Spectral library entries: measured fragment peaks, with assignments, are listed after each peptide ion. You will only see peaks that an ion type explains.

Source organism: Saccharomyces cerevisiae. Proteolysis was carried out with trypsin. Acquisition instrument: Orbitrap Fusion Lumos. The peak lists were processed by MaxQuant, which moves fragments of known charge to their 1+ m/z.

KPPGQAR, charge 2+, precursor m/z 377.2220
195.113 11 PP internal
208.144 47 b(2)-18
209.128 26 b(2)-17
226.155 135 b(2)
246.156 28 y(2)
283.141 16 PGQ internal
354.178 13 PGQA internal
368.217 11 precursor-18^2
368.710 15 precursor-17^2
380.230 24 b(4)
431.237 61 y(4)
528.289 999 y(5)
608.314 19 y(6)-17
625.342 774 y(6)
Chance of being right: 99%